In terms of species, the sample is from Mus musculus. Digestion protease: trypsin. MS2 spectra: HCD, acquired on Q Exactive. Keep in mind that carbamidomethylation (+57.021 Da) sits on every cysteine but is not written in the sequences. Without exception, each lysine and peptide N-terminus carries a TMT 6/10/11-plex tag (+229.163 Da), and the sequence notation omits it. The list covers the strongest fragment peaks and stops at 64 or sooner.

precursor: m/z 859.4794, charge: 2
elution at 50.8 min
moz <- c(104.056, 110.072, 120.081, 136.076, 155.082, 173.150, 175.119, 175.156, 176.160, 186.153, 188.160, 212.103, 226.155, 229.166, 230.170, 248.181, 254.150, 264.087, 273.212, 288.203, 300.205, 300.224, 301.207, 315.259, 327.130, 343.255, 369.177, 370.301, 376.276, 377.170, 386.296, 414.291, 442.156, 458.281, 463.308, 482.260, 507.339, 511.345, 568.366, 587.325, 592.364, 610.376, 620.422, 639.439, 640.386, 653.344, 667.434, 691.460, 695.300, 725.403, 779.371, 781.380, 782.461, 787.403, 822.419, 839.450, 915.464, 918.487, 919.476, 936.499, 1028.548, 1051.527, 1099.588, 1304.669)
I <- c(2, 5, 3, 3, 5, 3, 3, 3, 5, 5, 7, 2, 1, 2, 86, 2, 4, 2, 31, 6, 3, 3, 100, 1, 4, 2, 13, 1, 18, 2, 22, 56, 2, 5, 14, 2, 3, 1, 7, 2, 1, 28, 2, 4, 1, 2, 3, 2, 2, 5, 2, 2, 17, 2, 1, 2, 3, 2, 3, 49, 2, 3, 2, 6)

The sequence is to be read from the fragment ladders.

For the precursor at m/z 859.4794 in charge state 2+, the neutral mass is 1716.944 Da.

y ladder, read from the C-terminal end, beginning with water plus a proton (19.018):
y1 376.276: +357.258 = K(+229.16)
y2 463.308: +87.032 = S
y3 610.376: +147.068 = F
y4 725.403: +115.027 = D
y5 839.450: +114.047 = N
y6 936.499: +97.049 = P
y7 1051.527: +115.028 = D
y ion 1304.669: +253.142 = a gap (could be P + R, in either order)
Step from the last y ion to MH+: 413.28 = a gap (could be A + L/I, after taking off the terminal +229.16, in either order)

b ladder from the N-terminus, baseline proton = 1.007:
b1 301.207: +300.200 = A with the terminal +229.16
b2 414.291: +113.084 = L/I
b3 511.345: +97.054 = P
b4 568.366: +57.021 = G
b5 667.434: +99.068 = V
b6 782.461: +115.027 = D

The peptide matched here is ALPGVDPNDFSK; its mass is calculated as 1716.945 Da. The mass differences alone cannot distinguish L from I.

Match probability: 99%
Matched peaks: 120.08 is imm(F) | 155.08 is internal-PG | 212.10 is internal-PN | 230.17 is cleaved tag | 254.15 is internal-PGV | 273.21 is a1 | 301.21 is b1 | 327.13 is internal-DPN | 369.18 is internal-PGVD | 376.28 is y1 | 386.30 is a2 | 414.29 is b2 | 442.16 is internal-DPND | 463.31 is y2 | 511.35 is b3 | 568.37 is b4 | 592.36 is y3-H2O | 610.38 is y3 | 639.44 is a5 | 667.43 is b5 | 725.40 is y4 | 782.46 is b6 | 822.42 is y5-NH3 | 839.45 is y5 | 918.49 is y6-H2O | 919.48 is y6-NH3 | 936.50 is y6 | 1051.53 is y7 | 1304.67 is y10